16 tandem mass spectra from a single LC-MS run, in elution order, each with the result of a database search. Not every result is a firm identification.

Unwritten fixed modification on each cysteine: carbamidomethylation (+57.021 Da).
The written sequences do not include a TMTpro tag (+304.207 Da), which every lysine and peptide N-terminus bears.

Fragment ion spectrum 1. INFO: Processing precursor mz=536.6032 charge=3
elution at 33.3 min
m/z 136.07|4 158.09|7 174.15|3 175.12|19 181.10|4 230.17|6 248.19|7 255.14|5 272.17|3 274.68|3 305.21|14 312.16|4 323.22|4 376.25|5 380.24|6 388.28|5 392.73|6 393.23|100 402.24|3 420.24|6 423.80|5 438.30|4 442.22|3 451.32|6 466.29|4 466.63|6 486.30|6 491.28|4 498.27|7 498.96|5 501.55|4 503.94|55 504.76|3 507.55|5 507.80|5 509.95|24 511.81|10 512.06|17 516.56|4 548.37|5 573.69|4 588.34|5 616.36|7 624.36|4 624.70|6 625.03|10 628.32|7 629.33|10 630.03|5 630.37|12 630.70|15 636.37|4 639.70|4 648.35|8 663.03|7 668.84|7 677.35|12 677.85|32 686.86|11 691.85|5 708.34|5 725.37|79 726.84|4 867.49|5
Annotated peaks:
y1-17: 158.09
y1: 175.12
y2-17: 255.14
y2: 272.17
b2^2+: 274.68
cleaved tag: 305.21
y3-17: 312.16
b5-98^2+: 393.23
b5^2+: 442.22
parent-98^3+: 503.94
b3-17: 588.34
y6: 628.32
y7-17: 708.34
y7: 725.37
Proposed peptides: {"SRGPT[+79.9663]PPAMGPR": "good"}
Chemical formula: C59[13C]7H112N19[15N]2O21PS
Calculated mass: 1606.7976 Da
Intensity explained: 47%
Bonds covered: 5 of 11
Observed mass: 1606.788 Da

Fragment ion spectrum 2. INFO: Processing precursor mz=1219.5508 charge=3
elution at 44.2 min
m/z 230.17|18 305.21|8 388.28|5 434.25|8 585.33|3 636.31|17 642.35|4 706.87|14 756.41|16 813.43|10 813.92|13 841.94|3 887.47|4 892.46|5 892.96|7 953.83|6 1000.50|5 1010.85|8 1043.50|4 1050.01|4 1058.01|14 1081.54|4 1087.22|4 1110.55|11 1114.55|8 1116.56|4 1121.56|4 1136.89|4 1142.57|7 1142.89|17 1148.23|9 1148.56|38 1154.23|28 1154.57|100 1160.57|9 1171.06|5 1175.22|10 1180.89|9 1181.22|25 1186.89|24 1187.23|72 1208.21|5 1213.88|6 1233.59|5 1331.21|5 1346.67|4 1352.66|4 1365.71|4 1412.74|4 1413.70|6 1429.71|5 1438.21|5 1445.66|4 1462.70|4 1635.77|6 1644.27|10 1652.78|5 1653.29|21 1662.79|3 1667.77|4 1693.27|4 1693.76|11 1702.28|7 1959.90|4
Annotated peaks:
cleaved tag: 305.21
b1: 434.25
b5^2+: 585.33
b3: 636.31
b6^2+: 642.35
b7^2+: 706.87
b8^2+: 756.41
b9^2+: 813.43
b9^2+ 13C: 813.92
b10^2+: 841.94
b11^2+: 892.46
b11^2+ 13C: 892.96
b13^2+: 1000.50
b14^2+: 1058.01
b15^2+: 1114.55
parent-98^3+: 1186.89
parent-98^3+ 13C: 1187.23
parent-17^3+: 1213.88
b7: 1412.74
Proposed peptides: {"ESDTKNEVNGTSEDIKS[+79.9663]EGDTQS[+79.9663]N": "tentative", "ESDTKNEVNGTSEDIKSEGDT[+79.9663]QS[+79.9663]N": "speculative", "ESDTKNEVNGTSEDIKS[+79.9663]EGDT[+79.9663]QSN": "speculative"}
The fragments leave the site open.
Observed mass: 3655.631 Da

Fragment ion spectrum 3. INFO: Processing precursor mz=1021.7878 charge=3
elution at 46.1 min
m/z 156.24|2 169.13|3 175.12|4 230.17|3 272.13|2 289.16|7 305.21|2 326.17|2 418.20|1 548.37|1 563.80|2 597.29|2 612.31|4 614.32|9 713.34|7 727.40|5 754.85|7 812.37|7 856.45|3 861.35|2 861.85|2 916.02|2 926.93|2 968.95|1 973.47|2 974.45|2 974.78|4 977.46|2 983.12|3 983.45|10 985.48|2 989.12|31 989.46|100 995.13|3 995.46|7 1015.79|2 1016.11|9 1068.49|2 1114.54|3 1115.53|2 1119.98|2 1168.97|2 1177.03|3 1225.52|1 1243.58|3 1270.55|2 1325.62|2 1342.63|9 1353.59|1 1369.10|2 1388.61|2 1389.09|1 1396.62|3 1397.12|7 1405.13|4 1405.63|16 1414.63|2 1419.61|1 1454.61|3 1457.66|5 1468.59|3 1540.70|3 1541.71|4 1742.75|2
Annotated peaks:
y1: 175.12
y2-17: 272.13
y2: 289.16
cleaved tag: 305.21
internal-PVE: 326.17
y3: 418.20
y5-17: 597.29
b8^2+: 612.31
y5: 614.32
b10^2+: 713.34
y6: 727.40
b11-98^2+: 754.85
b12-98^2+: 812.37
y7: 856.45
b12^2+: 861.35
b12^2+ 13C: 861.85
y8: 985.48
parent-98^3+: 989.12
parent-98^3+ 13C: 989.46
parent-18^3+: 1015.79
parent-17^3+: 1016.11
y9: 1114.54
b17-98^2+: 1119.98
b17^2+: 1168.97
b18^2+: 1225.52
y10: 1243.58
y11-17: 1325.62
y11: 1342.63
y12: 1457.66
y13-98: 1540.70
y13-98 13C: 1541.71
y15-98: 1742.75
Proposed peptides: {"SQTTTERDSDT[+79.9663]DVEEEELPVENR": "good"}
Chemical formula: C114[13C]7H197N32[15N]2O56P
Calculated mass: 3062.3526 Da
Intensity explained: 71%
Bonds covered: 13 of 22
Observed mass: 3062.342 Da

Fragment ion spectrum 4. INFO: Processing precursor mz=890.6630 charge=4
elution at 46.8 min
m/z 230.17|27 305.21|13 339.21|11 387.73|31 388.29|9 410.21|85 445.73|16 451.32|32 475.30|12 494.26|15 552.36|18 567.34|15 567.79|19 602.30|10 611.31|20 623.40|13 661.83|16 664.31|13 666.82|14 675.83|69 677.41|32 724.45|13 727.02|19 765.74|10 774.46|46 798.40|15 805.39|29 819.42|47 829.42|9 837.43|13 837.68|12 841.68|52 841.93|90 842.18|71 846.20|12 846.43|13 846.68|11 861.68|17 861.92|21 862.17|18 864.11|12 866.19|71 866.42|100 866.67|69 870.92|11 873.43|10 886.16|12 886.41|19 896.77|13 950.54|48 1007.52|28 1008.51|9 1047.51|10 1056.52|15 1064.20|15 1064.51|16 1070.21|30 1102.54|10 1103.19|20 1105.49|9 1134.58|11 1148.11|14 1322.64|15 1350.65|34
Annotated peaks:
cleaved tag: 305.21
b5^2+: 410.21
b6^2+: 445.73
y1: 451.32
b7^2+: 494.26
y2: 552.36
b8^2+: 567.79
b9-18^2+: 602.30
b9^2+: 611.31
y3: 623.40
b10-18^2+: 666.82
b10^2+: 675.83
y4: 724.45
b5: 819.42
b6-17: 873.43
parent-18^4+: 886.16
parent-17^4+: 886.41
y6: 950.54
y17-98^2+: 1056.52
y17^2+: 1105.49
b8: 1134.58
b10: 1350.65
Proposed peptides: {"RGEGDAPFSEPGTTS[+79.9663]TQRPSS[+79.9663]PETATK": "speculative", "RGEGDAPFSEPGTTSTQRPS[+79.9663]S[+79.9663]PETATK": "speculative", "RGEGDAPFSEPGTT[+79.9663]STQRPSS[+79.9663]PETATK": "speculative", "RGEGDAPFSEPGT[+79.9663]TSTQRPSS[+79.9663]PETATK": "speculative"}
The fragments leave the site open.
Observed mass: 3558.623 Da

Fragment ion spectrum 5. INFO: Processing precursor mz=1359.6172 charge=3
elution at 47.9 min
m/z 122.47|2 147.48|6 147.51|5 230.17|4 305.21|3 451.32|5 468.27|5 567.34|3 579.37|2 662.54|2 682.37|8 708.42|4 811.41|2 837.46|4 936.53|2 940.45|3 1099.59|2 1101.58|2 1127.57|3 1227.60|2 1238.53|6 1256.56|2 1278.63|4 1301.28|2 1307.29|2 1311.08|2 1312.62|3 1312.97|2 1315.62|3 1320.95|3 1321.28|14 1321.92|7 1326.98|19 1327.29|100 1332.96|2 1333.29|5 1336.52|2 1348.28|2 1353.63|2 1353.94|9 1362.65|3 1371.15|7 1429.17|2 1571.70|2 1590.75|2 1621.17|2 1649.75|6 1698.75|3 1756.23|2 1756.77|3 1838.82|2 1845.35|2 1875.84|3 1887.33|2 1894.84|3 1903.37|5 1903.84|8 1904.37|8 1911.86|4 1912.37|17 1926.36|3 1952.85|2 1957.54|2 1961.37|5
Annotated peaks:
cleaved tag: 305.21
y1: 451.32
b1: 468.27
b2: 567.34
y2: 579.37
b3: 682.37
y3: 708.42
b4: 811.41
y4: 837.46
y5: 936.53
b5: 940.45
y6: 1099.59
y18^2+: 1227.60
b8-98: 1238.53
b8: 1336.52
parent-17^3+: 1353.94
y21-17^2+: 1362.65
y21^2+: 1371.15
b25-98^2+: 1571.70
Proposed peptides: {"YVDEENS[+79.9663]DGETSNHRLQETSSQSYVEEQK": "good"}
Chemical formula: C154[13C]14H261N42[15N]4O69P
Calculated mass: 4075.8417 Da
Intensity explained: 21%
Bonds covered: 13 of 28
Observed mass: 4075.830 Da

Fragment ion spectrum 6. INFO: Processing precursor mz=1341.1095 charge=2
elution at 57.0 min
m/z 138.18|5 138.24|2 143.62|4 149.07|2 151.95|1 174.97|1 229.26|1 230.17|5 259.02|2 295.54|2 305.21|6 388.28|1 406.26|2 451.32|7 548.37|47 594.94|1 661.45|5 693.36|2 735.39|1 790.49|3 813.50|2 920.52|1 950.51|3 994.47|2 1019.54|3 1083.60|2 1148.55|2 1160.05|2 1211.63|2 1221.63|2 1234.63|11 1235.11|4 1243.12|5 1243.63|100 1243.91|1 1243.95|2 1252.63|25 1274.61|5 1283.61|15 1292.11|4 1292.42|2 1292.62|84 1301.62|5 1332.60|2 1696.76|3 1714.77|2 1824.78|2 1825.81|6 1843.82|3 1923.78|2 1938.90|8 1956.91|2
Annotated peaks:
cleaved tag: 305.21
b1: 406.26
y1: 451.32
y2: 548.37
y3: 661.45
b4: 693.36
y4: 790.49
b6: 950.51
b7-98: 1019.54
y7: 1211.63
parent-98^2+: 1292.11
parent-17^2+: 1332.60
Proposed peptides: {"TASETRS[+79.9663]EGS[+79.9663]EYEEIPK": "good"}
Chemical formula: C95[13C]14H177N23[15N]4O46P2
Calculated mass: 2680.2167 Da
Intensity explained: 20%
Bonds covered: 8 of 16
Observed mass: 2680.204 Da

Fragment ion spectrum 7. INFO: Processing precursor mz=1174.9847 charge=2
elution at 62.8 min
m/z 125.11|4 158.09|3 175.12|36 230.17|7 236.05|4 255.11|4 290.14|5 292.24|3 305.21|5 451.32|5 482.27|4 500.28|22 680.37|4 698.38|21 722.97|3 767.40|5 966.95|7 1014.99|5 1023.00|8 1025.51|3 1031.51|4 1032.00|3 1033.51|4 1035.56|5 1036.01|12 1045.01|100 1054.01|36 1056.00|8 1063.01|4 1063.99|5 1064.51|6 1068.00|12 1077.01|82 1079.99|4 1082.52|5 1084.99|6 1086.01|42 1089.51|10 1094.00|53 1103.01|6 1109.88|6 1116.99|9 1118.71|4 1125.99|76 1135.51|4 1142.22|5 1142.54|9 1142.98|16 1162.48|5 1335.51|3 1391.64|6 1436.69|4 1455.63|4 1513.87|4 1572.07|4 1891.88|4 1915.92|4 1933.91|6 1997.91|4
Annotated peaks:
y1-17: 158.09
y1: 175.12
y2: 290.14
cleaved tag: 305.21
y4-18: 482.27
y4: 500.28
y6-18: 680.37
y6: 698.38
y7-98: 767.40
b6-64: 1025.51
b6: 1089.51
parent-98^2+: 1125.99
parent-64^2+: 1142.98
y10-98: 1162.48
Proposed peptides: {"M[+15.9949]SCFSRPS[+79.9663]MS[+79.9663]PTPLDR": "speculative", "M[+15.9949]S[+79.9663]CFSRPSMS[+79.9663]PTPLDR": "speculative", "M[+15.9949]SCFS[+79.9663]RPSMS[+79.9663]PTPLDR": "speculative"}
The fragments leave the site open.
Observed mass: 2347.955 Da

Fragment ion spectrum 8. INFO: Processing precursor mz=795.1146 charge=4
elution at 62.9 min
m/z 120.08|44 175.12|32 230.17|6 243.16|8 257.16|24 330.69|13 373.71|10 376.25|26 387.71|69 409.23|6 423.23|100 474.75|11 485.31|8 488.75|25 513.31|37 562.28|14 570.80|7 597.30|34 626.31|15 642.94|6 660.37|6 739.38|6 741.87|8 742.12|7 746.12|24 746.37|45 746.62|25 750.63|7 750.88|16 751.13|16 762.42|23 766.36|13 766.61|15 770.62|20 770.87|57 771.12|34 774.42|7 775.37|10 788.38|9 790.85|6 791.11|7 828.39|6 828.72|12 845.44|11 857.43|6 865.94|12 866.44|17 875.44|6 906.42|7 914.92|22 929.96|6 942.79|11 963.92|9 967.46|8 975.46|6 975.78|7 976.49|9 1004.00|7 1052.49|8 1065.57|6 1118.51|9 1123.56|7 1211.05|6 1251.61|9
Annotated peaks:
imm. F: 120.08
y1: 175.12
b2^2+: 257.16
b3^2+: 330.69
b1: 376.25
b4^2+: 387.71
b5^2+: 423.23
a2: 485.31
b6^2+: 488.75
b2: 513.31
b7^2+: 562.28
y5: 597.30
b8^2+: 626.31
y16^3+: 642.94
b3: 660.37
y13-98^2+: 739.38
parent-98^4+: 770.62
parent-98^4+ 13C: 770.87
parent-98^4+ 13C2: 771.12
b4: 774.42
y13^2+: 788.38
parent-17^4+: 790.85
parent-17^4+ 13C: 791.11
y16-98^2+: 914.92
b14-98^2+: 929.96
y16^2+: 963.92
y9-98: 967.46
b6: 976.49
y18-98^2+: 1052.49
b7: 1123.56
b8: 1251.61
Proposed peptides: {"AHFNAMFQPSS[+79.9663]PTRRPGFS[+79.9663]PTSHR": "good", "AHFNAMFQPS[+79.9663]SPTRRPGFS[+79.9663]PTSHR": "speculative"}
The fragments leave the site open.
Chemical formula: C127[13C]7H204N40[15N]2O42P2S
Calculated mass: 3176.4490 Da
Intensity explained: 64%
Bonds covered: 11 of 23
Observed mass: 3176.429 Da

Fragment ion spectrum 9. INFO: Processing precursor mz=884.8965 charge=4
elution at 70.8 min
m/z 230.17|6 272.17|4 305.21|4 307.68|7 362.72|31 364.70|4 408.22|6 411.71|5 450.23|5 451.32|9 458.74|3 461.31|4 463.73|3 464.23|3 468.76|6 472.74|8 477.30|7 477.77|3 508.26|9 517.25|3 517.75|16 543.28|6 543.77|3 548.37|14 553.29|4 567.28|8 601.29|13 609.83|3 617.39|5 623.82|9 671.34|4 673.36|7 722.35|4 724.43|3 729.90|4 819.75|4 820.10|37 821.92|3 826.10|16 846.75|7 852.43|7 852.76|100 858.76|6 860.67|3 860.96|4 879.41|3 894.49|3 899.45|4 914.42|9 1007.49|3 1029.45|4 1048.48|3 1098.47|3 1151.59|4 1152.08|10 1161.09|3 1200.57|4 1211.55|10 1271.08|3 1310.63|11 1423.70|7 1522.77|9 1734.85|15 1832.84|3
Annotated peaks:
cleaved tag: 305.21
b3^2+: 307.68
b4^2+: 364.70
b5^2+: 408.22
y5^2+: 450.23
y1: 451.32
b6-18^2+: 463.73
b6^2+: 472.74
b2: 477.30
b7^2+: 508.26
b8^2+: 543.77
y2: 548.37
b9^2+: 601.29
y3-98: 617.39
b11^2+: 722.35
y5: 899.45
Proposed peptides: {"TAHNSEAADLEES[+79.9663]FNEHELEPSS[+79.9663]PK": "good"}
Chemical formula: C132[13C]14H226N34[15N]4O59P2
Calculated mass: 3535.5679 Da
Intensity explained: 20%
Bonds covered: 12 of 24
Observed mass: 3535.557 Da

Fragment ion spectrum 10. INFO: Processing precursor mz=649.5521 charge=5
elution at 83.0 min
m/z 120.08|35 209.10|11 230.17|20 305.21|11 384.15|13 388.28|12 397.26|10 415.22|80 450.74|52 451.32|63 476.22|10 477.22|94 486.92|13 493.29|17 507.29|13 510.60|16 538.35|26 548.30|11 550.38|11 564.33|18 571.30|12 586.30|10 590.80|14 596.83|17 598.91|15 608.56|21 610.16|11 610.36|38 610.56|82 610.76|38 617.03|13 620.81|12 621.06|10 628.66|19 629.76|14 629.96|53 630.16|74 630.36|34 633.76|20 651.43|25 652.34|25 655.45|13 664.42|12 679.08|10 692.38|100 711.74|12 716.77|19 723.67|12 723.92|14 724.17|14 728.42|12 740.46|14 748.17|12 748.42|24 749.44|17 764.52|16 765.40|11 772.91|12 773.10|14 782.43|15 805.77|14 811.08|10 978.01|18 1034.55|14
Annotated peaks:
cleaved tag: 305.21
b5^2+: 415.22
b6^2+: 450.74
y1: 451.32
b2: 493.29
b7^2+: 507.29
y2: 538.35
b3: 564.33
y5^2+: 598.91
parent-98^5+: 629.96
parent-98^5+ 13C: 630.16
parent-98^5+ 13C2: 630.36
y3: 651.43
y6^2+: 655.45
b4: 692.38
y4: 764.52
y16^3+: 805.77
Proposed peptides: {"TSAQHALTS[+79.9663]VSRGSS[+79.9663]LKILSK": "speculative", "TSAQHALTSVS[+79.9663]RGSS[+79.9663]LKILSK": "speculative", "TSAQHALTS[+79.9663]VS[+79.9663]RGSSLKILSK": "speculative", "TSAQHALTS[+79.9663]VSRGS[+79.9663]SLKILSK": "speculative"}
The fragments leave the site open.
Observed mass: 3242.724 Da

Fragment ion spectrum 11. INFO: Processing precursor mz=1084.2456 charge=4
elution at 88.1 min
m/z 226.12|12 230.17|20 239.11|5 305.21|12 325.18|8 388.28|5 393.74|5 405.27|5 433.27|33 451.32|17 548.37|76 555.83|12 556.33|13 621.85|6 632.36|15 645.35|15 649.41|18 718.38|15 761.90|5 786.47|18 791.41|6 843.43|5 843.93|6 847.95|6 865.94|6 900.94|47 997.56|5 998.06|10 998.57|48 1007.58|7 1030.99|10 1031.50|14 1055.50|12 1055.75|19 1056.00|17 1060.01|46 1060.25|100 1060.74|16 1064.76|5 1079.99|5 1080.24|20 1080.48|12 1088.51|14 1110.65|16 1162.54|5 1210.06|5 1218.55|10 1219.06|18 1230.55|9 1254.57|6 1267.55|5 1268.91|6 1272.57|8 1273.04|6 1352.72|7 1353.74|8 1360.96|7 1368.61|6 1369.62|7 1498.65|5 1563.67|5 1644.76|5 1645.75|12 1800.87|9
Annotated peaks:
internal-PQ: 226.12
internal-HT: 239.11
cleaved tag: 305.21
internal-PQV: 325.18
y4^2+: 393.74
a1: 405.27
b1: 433.27
y1: 451.32
y2: 548.37
y7^2+: 555.83
y7^2+ 13C: 556.33
b6^2+: 632.36
b3: 645.35
y3: 649.41
b8^2+: 718.38
b9^2+: 761.90
y4: 786.47
b10^2+: 843.43
b10^2+ 13C: 843.93
b11^2+: 900.94
b13^2+: 1030.99
b13^2+ 13C: 1031.50
b14^2+: 1088.51
y7: 1110.65
y18-98^2+: 1218.55
y18-98^2+ 13C: 1219.06
y26^3+: 1230.55
y18^2+: 1267.55
y9-18: 1352.72
y9-18 13C: 1353.74
b22-98^2+: 1563.67
b11: 1800.87
Proposed peptides: {"QPDAKDGDSYDPYDFS[+79.9663]DTEEEMPQVHTPK": "fair", "QPDAKDGDSYDPYDFSDT[+79.9663]EEEMPQVHTPK": "speculative"}
The fragments leave the site open.
Observed mass: 4332.953 Da

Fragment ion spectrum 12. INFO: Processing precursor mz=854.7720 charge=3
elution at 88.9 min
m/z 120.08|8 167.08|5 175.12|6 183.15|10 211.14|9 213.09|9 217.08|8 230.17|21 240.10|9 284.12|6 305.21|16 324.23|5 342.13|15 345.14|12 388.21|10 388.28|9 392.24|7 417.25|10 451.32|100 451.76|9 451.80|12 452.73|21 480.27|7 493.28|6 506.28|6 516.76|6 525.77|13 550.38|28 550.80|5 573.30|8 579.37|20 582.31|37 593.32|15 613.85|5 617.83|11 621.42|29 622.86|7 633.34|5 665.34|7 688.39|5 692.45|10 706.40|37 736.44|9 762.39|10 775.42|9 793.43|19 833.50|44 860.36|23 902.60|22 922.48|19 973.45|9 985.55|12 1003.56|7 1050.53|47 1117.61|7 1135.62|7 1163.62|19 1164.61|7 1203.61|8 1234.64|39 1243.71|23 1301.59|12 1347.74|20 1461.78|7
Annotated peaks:
internal-PD: 213.09
internal-SE: 217.08
internal-PDA: 284.12
cleaved tag: 305.21
internal-SEQ: 345.14
b1: 392.24
y5^2+: 417.25
y1: 451.32
y6-98^2+: 451.76
b2: 506.28
y2: 550.38
b3: 593.32
y3: 621.42
b4-18: 688.39
b4: 706.40
y4: 736.44
b5-18: 775.42
b5: 793.43
y5: 833.50
b6: 922.48
y7-98: 1003.56
b7: 1050.53
y8-98: 1117.61
a8: 1135.62
b8: 1163.62
b9: 1234.64
b10: 1347.74
b11: 1461.78
Proposed peptides: {"SNSLSEQLAINTS[+79.9663]PDAVK": "firm"}
Chemical formula: C94[13C]14H183N24[15N]4O40P
Calculated mass: 2561.3235 Da
Intensity explained: 57%
Bonds covered: 16 of 17
Observed mass: 2561.294 Da

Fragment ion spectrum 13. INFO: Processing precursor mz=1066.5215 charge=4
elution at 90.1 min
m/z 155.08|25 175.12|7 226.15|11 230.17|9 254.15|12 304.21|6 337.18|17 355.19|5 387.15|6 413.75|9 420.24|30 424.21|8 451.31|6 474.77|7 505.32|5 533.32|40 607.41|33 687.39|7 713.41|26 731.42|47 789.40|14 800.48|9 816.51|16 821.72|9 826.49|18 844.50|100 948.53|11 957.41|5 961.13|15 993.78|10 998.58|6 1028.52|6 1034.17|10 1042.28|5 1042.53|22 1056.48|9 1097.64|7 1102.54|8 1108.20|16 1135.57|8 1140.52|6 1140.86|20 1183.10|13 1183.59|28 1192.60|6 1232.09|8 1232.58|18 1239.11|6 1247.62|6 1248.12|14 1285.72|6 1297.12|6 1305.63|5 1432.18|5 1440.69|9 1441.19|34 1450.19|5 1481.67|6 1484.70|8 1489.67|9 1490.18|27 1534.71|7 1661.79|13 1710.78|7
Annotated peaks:
internal-PG: 155.08
y1: 175.12
internal-PGV: 254.15
y2^2+: 304.21
internal-PGVT: 355.19
internal-PSSD: 387.15
b1: 420.24
y5^2+: 474.77
a2: 505.32
b2: 533.32
y2: 607.41
b4-18: 713.41
b4: 731.42
a5: 816.51
y18^3+: 821.72
b5-18: 826.49
b5: 844.50
y5: 948.53
b7: 998.58
b8: 1097.64
y28^3+: 1140.52
y28^3+ 13C: 1140.86
y18-98^2+: 1183.10
y18-98^2+ 13C: 1183.59
y18^2+: 1232.09
y18^2+ 13C: 1232.58
y19-98^2+: 1247.62
y19-98^2+ 13C: 1248.12
b10: 1285.72
y23-98^2+: 1440.69
y23^2+: 1489.67
y23^2+ 13C: 1490.18
y25-98^2+: 1534.71
Proposed peptides: {"DLPTIPGVTSPSSDEPPMEASQSHLRNS[+79.9663]PEDKR": "tentative", "DLPTIPGVTSPSSDEPPMEASQS[+79.9663]HLRNSPEDKR": "speculative", "DLPTIPGVTSPSSDEPPMEAS[+79.9663]QSHLRNSPEDKR": "speculative"}
The fragments leave the site open.
Observed mass: 4262.057 Da

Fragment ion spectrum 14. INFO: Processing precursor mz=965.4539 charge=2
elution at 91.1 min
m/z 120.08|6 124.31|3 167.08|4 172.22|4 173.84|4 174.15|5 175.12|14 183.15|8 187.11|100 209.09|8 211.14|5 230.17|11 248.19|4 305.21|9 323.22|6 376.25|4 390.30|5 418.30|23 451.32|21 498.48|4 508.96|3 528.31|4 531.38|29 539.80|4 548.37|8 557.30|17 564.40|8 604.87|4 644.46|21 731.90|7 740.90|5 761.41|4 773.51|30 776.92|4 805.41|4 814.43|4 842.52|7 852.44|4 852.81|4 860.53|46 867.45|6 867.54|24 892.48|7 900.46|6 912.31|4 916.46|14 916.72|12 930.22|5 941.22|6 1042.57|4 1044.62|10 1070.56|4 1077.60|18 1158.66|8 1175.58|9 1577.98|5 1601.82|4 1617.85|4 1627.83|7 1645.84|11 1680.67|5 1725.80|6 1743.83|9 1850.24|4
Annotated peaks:
y2: 187.11
cleaved tag: 305.21
a1: 390.30
b1: 418.30
b2: 531.38
b3: 644.46
b4: 773.51
b5-18: 842.52
b5: 860.53
b7: 1044.62
b8: 1158.66
b13-98: 1645.84
b13-18: 1725.80
b13: 1743.83
Proposed peptides: {"LIIESPSNTS[+79.9663]STEPA": "tentative", "LIIESPSNTSS[+79.9663]TEPA": "speculative", "LIIESPSNT[+79.9663]SSTEPA": "speculative", "LIIESPSNTSST[+79.9663]EPA": "speculative"}
The fragments leave the site open.
Observed mass: 1928.893 Da

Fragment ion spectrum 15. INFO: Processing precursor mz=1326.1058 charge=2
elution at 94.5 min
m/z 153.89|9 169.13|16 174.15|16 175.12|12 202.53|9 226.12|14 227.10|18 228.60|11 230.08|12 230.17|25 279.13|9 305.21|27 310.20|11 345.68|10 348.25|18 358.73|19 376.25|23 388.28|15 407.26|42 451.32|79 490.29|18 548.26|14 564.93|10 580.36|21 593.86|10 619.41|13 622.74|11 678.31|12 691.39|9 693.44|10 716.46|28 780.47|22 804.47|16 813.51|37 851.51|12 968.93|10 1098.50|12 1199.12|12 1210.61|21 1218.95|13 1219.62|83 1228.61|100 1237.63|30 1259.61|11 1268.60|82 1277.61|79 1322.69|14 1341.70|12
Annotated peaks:
cleaved tag: 305.21
a1: 348.25
b1: 376.25
y1: 451.32
b2: 490.29
y2: 580.36
y3: 693.44
y4: 780.47
y5: 851.51
b8: 1098.50
Proposed peptides: {"ANS[+79.9663]GGVDLDS[+79.9663]SGEFASIEK": "tentative", "ANS[+79.9663]GGVDLDSS[+79.9663]GEFASIEK": "speculative", "ANSGGVDLDS[+79.9663]S[+79.9663]GEFASIEK": "speculative"}
The fragments leave the site open.
Observed mass: 2650.197 Da

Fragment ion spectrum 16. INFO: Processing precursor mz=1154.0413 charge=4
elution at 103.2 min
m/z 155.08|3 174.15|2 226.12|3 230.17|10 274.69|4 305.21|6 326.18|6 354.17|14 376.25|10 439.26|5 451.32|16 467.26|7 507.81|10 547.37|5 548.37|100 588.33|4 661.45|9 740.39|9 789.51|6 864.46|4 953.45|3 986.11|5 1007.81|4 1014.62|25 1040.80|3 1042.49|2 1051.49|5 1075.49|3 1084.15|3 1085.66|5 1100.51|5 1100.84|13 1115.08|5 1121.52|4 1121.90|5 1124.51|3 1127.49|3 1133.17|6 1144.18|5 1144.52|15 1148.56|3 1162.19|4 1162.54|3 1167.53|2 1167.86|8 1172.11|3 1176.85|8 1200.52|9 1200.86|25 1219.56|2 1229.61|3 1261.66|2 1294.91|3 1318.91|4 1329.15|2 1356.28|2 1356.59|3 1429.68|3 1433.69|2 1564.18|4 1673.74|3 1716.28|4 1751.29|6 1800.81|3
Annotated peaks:
internal-PG: 155.08
internal-APG: 226.12
y2^2+: 274.69
cleaved tag: 305.21
internal-PGAGA: 354.17
b1: 376.25
y1: 451.32
internal-PGAGAI: 467.26
y8^2+: 507.81
y2: 548.37
b3: 588.33
y3: 661.45
b8^2+: 740.39
y5: 789.51
b18^3+: 986.11
y8: 1014.62
b20^3+: 1084.15
y9: 1085.66
b12^2+: 1115.08
y18-17^2+: 1127.49
b21^3+: 1133.17
b13^2+: 1172.11
b22^3+: 1176.85
b23^3+: 1200.52
b23^3+ 13C: 1200.86
b14^2+: 1229.61
b18-98^2+: 1429.68
b23-98^2+: 1751.29
Proposed peptides: {"APDTNKEDDSKDNDS[+79.9663]ESDYMFMAPGAGAIPK": "tentative", "APDTNKEDDSKDNDSES[+79.9663]DYMFMAPGAGAIPK": "tentative"}
The fragments leave the site open.
Observed mass: 4612.136 Da

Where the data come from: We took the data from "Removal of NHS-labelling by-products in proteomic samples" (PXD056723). Organisms in this study: Homo sapiens and Bos taurus. The study develops a post-labelling treatment to reverse over-labelling of serine, threonine and tyrosine residues by NHS-ester isobaric (TMT) reagents, aiming to improve identification and quantitation. A BSA/casein digest was treated with methanol, ammonium hydroxide, hydroxylamine or methylamine, and TMTpro-labelled Expi293 human cell peptides were quenched with Tris, hydroxylamine or methylamine, then pooled and phospho-enriched to test compatibility with phosphopeptides. Conditions of this sample: strain: Expi293; material: cell line tryptic peptides; treatment: pooled quench conditions; extract: phosphopeptide enriched (Zr IMAC); pooled channels: Tris, hydroxylamine, methylamine quench. The enzyme used for digestion was trypsin. Fragmentation: HCD; instrument: Orbitrap Ascend.